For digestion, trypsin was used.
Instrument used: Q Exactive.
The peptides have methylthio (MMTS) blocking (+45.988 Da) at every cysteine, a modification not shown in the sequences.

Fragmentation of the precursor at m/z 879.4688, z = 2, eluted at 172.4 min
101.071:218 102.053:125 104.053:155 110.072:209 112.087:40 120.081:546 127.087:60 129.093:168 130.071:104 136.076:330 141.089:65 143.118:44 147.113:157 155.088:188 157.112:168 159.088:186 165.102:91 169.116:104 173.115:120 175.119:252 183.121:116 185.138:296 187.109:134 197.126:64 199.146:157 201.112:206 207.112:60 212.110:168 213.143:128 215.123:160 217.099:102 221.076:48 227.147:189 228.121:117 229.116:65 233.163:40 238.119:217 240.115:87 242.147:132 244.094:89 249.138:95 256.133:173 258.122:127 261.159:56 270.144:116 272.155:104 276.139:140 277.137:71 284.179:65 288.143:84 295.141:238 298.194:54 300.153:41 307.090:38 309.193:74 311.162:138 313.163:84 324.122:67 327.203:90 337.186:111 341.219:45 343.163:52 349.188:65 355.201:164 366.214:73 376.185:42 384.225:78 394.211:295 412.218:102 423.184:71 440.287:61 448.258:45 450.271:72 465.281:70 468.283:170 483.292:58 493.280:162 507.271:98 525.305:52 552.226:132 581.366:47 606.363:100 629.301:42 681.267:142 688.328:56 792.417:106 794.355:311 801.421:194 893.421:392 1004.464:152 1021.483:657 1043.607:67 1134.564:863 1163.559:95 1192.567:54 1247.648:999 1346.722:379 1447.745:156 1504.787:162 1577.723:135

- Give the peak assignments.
  y1 +R (175.119), y3 +VC (423.184), y4 +E (552.226), y5 +E (681.267), y6 +L (794.355), y7 +V (893.421), y8 +Q (1021.483), y9 +L (1134.564), y10 +L (1247.648), y11 +V (1346.722), y12 +T (1447.745), y13 +G (1504.787), y14++ +P (801.421), b5 (412.218), y2-NH3 (307.090), y8-NH3 (1004.464), y14-H2O++ (792.417), b5-H2O (394.211), b6-H2O (493.280), b7-H2O (606.363), a5 (384.225), internal-LQV (341.219), internal-PGTVL (468.283), internal-PGTVLL (581.366), imm Q (101.071), imm E (102.053), imm R-NH3 (112.087)

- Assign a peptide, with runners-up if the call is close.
  VGPGTVLLQVLEEVCR
Assignment confidence: confident, 99%

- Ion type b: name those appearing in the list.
  b5.

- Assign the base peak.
  At m/z 1247.648 the ion is y10, which denotes the last 10 residues (LLQVLEEVCR), charge 1+.